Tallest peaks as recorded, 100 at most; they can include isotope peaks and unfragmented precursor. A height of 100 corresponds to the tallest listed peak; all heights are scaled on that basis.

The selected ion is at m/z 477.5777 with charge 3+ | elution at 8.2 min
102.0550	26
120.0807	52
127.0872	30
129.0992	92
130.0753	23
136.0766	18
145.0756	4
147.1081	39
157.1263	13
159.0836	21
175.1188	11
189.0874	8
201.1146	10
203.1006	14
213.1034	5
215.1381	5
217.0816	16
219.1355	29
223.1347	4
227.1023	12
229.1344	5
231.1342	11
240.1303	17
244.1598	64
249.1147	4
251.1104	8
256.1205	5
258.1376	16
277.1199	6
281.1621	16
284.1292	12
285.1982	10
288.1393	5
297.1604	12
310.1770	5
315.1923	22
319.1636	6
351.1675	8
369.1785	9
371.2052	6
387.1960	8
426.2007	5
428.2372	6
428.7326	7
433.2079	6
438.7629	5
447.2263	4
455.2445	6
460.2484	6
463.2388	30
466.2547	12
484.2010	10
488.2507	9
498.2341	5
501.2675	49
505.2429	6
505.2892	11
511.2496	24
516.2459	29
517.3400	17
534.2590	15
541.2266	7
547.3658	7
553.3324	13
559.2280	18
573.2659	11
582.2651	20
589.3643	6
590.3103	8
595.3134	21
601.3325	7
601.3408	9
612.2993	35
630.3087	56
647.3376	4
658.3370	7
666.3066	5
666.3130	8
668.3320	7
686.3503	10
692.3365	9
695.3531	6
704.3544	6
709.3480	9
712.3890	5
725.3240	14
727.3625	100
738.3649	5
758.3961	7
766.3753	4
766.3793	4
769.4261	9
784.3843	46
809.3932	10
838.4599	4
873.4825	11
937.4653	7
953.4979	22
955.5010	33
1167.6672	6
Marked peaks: 501.2675 y5 | 630.3087 y6 +E | 727.3625 y7 +P | 784.3843 y8 +G | 534.2590 b4 | 647.3376 b5 +I | 704.3544 b6 +G | 612.2993 y6-H2O | 709.3480 y7-H2O | 766.3753 y8-H2O | 369.1785 b3-H2O | 516.2459 b4-H2O | 686.3503 b6-H2O | 102.0550 a1 | 447.2263 internal-EFIG | 484.2010 internal-PEGEA | 120.0807 Imm-F
Putative IDs:
- EKEFIGPEGEAPK (highly likely, 90%)
Modifications: none | Theoretical neutral mass: 1429.7089 Da | Error: +1.6 ppm | Matched intensity: 30% | Bonds covered: 5 of 12 | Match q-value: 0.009

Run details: Protease used: trypsin.